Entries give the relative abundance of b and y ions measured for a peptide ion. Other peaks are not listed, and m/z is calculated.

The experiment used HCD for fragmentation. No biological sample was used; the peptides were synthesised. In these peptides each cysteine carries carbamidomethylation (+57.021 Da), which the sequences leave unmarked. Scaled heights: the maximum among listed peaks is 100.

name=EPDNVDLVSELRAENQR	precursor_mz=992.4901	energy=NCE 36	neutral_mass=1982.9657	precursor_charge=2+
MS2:
<175.119, 18.0> [y1]
<303.178, 4.0> [y2]
<417.220, 15.0> [y3]
<456.173, 1.0> [b4]
<546.263, 2.0> [y4]
<551.784, 4.0> [y9^2+]
<601.318, 4.0> [y10^2+]
<617.300, 13.0> [y5]
<657.860, 100.0> [y11^2+]
<670.268, 1.0> [b6]
<715.373, 7.0> [y12^2+]
<764.908, 6.0> [y13^2+]
<821.929, 73.0> [y14^2+]
<879.442, 18.0> [y15^2+]
<886.485, 7.0> [y7]
<927.969, 52.0> [y16^2+]
<1201.628, 1.0> [y10]
<1314.712, 2.0> [y11]

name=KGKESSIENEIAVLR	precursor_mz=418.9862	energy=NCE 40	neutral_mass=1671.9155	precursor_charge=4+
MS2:
<175.119, 36.0> [y1]
<186.124, 2.0> [b2]
<288.203, 20.0> [y2]
<314.219, 3.0> [b3]
<365.708, 2.0> [b7^2+]
<387.271, 25.0> [y3]
<430.230, 2.0> [b8^2+]
<443.261, 2.0> [b4]
<458.309, 100.0> [y4]
<487.251, 6.0> [b9^2+]
<530.293, 2.0> [b5]
<551.772, 3.0> [b10^2+]
<571.393, 8.0> [y5]
<617.325, 5.0> [b6]
<730.409, 7.0> [b7]
<859.452, 6.0> [b8]
<973.495, 5.0> [b9]

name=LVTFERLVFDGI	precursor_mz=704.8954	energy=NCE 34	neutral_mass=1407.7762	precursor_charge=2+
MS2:
<132.102, 40.0> [y1]
<189.123, 30.0> [y2]
<213.160, 46.0> [b2]
<314.207, 14.0> [b3]
<639.348, 8.0> [b11^2+]
<746.420, 37.0> [b6]
<819.472, 10.0> [y7]
<859.504, 16.0> [b7]
<948.515, 13.0> [y8]
<958.572, 33.0> [b8]
<1095.583, 23.0> [y9]
<1105.641, 11.0> [b9]
<1196.631, 100.0> [y10]
<1220.667, 11.0> [b10]
<1277.689, 15.0> [b11]
<1295.699, 8.0> [y11]

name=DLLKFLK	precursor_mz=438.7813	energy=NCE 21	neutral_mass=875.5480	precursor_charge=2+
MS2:
<147.113, 78.0> [y1]
<229.118, 66.0> [b2]
<260.197, 20.0> [y2]
<381.268, 40.0> [y6^2+]
<535.360, 41.0> [y4]
<617.366, 35.0> [b5]
<648.444, 100.0> [y5]
<730.450, 60.0> [b6]

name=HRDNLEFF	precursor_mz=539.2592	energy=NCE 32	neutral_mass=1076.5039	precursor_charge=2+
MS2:
<166.086, 28.0> [y1]
<262.122, 10.0> [b4^2+]
<294.167, 4.0> [b2]
<313.155, 26.0> [y2]
<318.664, 23.0> [b5^2+]
<383.186, 72.0> [b6^2+]
<409.194, 3.0> [b3]
<456.720, 18.0> [b7^2+]
<523.237, 14.0> [b4]
<636.321, 24.0> [b5]
<765.364, 100.0> [b6]
<912.432, 15.0> [b7]
<940.452, 3.0> [y7]

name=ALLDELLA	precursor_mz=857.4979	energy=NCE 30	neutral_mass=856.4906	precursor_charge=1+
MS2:
<185.128, 37.0> [b2]
<203.139, 7.0> [y2]
<298.213, 26.0> [b3]
<413.239, 30.0> [b4]
<542.282, 100.0> [b5]
<655.366, 43.0> [b6]
<768.450, 3.0> [b7]